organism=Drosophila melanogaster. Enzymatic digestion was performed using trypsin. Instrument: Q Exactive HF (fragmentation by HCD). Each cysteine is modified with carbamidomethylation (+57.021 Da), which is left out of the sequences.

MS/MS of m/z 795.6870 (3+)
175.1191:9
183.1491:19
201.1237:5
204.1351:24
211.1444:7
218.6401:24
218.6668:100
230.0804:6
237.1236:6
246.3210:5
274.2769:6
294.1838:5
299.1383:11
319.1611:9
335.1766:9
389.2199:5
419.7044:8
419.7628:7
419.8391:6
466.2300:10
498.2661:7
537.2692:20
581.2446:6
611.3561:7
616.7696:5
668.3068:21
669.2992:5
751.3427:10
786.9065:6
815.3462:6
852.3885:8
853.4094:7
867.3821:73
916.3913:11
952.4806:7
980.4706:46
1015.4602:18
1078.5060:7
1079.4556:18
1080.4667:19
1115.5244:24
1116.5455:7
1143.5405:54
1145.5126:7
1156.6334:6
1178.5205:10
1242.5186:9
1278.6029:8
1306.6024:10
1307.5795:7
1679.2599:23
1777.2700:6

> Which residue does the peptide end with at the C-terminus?
Lysine, symbol K.

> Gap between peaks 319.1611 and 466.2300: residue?
The two peaks differ by 147.0689; this matches phenylalanine (F), residue mass 147.0684.

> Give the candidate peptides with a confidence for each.
DRTTYTELYYYTM[Oxidation]MAFDGK
Match confidence: 0.95

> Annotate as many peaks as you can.
204.14 y2 +GK; 319.16 y3 +D; 466.23 y4 +F; 537.27 y5 +A; 668.31 y6 +M; 815.35 y7 +M[Oxidation]; 916.39 y8 +T; 1079.46 y9 +Y; 1242.52 y10 +Y; 867.38 b7; 980.47 b8 +L; 1143.54 b9 +Y; 1306.60 b10 +Y; 751.34 y7-64; 852.39 y8-64; 1015.46 y9-64; 1178.52 y10-64; 952.48 a8; 1278.60 a10; 1080.47 y9 iso1